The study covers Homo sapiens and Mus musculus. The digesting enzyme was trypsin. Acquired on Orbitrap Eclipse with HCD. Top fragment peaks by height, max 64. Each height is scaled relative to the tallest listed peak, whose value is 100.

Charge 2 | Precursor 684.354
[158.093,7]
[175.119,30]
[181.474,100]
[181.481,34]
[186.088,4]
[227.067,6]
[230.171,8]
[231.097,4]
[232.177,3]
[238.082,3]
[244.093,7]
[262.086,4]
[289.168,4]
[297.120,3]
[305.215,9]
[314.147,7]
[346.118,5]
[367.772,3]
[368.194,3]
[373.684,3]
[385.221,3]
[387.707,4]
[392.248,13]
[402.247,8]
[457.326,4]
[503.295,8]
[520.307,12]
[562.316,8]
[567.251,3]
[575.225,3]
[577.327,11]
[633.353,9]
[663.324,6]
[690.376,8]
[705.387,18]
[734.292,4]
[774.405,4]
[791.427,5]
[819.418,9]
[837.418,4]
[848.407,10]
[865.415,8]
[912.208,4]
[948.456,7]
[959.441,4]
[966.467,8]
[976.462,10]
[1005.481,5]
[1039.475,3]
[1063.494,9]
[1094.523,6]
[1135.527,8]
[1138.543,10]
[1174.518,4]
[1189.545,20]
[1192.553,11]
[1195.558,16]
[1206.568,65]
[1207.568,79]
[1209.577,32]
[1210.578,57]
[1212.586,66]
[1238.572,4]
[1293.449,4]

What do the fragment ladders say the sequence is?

The precursor appears at m/z 684.354 with charge 2+; its neutral mass is 1366.693 Da.

y series, C-terminal residue first, counted from water plus a proton (19.018):
y1 175.119: +156.101 = R
y3 402.247: +227.128 = a gap that fits A + R, or L/I + N, or Q + V (order open)
y4 503.295: +101.048 = T
y5 663.324: +160.029 = C(+57.02)
y7 848.407: +185.083 = a gap that fits A + N, or G + Q (order open)
y8 976.462: +128.055 = Q
The last y ion falls 391.24 short of MH+, which corresponds to S with the terminal +304.21

The b series is read from the N-terminus and starts from a proton (1.007):
b1 392.248: +391.241 = S with the terminal +304.21
b2 520.307: +128.059 = Q
b3 577.327: +57.020 = G
b4 705.387: +128.060 = Q
b5 865.415: +160.028 = C(+57.02)
b6 966.467: +101.052 = T
b7 1094.523: +128.056 = Q
From the final b ion to the full peptide (MH+, water subtracted): 255.17 = a gap that fits R + V (order open)

b 1094.523 plus y 175.119 differs from the neutral mass plus two protons by 99.07 = V

So the match is [TMTpro]-SQGQC[Carbamidomethyl]TQVR, and its mass works out to 1366.695 Da.

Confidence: firm, 99%
Fragment annotation:
ion	m/z
y1-NH3	158.09
y1	175.12
cleaved tag	305.22
int(QGQ)	314.15
int(GQC[Carbamidomethyl])	346.12
y3-NH3	385.22
b1	392.25
y3	402.25
y4	503.30
b2	520.31
b3	577.33
y5	663.32
b4	705.39
a5	837.42
y7	848.41
b5	865.42
b6-H2O	948.46
y8-NH3	959.44
b6	966.47
y8	976.46
b7	1094.52